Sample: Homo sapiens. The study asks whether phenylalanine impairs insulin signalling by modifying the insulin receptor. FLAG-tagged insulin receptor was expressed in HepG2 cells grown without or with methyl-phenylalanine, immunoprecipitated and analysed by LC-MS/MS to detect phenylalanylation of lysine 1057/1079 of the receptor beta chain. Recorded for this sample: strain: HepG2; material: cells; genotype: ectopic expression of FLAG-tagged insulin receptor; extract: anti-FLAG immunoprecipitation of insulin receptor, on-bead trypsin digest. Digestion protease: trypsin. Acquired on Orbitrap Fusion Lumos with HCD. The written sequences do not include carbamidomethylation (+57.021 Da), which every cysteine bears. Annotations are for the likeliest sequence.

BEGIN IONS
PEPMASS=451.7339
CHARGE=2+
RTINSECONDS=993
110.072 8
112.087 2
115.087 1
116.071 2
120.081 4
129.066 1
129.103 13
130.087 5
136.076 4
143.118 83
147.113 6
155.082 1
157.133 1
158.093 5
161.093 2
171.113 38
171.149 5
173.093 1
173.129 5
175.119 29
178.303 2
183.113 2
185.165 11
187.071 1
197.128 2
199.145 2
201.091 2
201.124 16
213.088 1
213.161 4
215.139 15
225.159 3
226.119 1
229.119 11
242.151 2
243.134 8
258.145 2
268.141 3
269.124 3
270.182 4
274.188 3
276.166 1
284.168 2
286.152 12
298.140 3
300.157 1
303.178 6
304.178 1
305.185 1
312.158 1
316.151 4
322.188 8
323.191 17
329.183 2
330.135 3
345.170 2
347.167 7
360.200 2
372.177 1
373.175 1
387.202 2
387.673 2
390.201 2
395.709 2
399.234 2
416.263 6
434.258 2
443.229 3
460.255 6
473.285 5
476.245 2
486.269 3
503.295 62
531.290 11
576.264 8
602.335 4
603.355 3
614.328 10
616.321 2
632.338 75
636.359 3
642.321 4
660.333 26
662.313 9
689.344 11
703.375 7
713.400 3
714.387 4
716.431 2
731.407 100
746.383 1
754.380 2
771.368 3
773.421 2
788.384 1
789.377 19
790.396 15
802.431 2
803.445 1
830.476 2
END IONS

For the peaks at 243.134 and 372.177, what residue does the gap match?
The gap is 129.043, which matches glutamate (E), residue mass 129.043.

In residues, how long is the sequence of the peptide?
Residues: 7.

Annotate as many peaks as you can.
m/z 175.119: y1
m/z 303.178: y2
m/z 416.263: y3
m/z 531.290: y4
m/z 660.333: y5
m/z 773.421: y6
m/z 243.134: b2
m/z 372.177: b3
m/z 158.093: y1-NH3
m/z 286.152: y2-NH3
m/z 399.234: y3-NH3
m/z 642.321: y5-H2O
m/z 215.139: a2
m/z 112.087: imm(R-NH3)

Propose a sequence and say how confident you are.
#1 EIEDLQR	0.98